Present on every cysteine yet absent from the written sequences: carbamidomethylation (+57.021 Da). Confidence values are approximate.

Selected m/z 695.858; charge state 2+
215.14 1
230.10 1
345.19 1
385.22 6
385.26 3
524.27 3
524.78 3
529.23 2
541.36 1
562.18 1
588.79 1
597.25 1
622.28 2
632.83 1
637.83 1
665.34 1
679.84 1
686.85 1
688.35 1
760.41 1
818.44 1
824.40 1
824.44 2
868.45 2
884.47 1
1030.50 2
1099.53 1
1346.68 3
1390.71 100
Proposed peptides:
1) TLEYDGNGRPLR (high)
Elemental formula: C59H95N19O20 | Calculated monoisotopic mass: 1389.7001 Da | Intensity explained: 84% | Backbone bonds with an ion: 6 of 11 | From protein: Methionine adenosyltransferase (metK, A0A0H3C5U2) | Species: Caulobacter vibrioides | Cleavage: one end was not made by the enzyme
Peak annotations: 215.14 [b2], 385.22 [y7^2], 385.26 [y3], 524.27 [y9^2], 524.78 [y9^2 M+1], 541.36 [y4], 588.79 [y10^2], 622.28 [b5], 686.85 [prec-H2O^2], 884.47 [y8], 1030.50 [y9-NH3], 1390.71 [prec]

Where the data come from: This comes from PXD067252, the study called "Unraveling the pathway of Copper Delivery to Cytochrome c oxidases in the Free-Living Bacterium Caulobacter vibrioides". Sampled organism(s): Caulobacter vibrioides NA1000. Sample conditions: strain: NA1000; material: whole cells. Proteins were subjected to digestion with trypsin. The mass spectrometer used for acquisition was timsTOF Pro.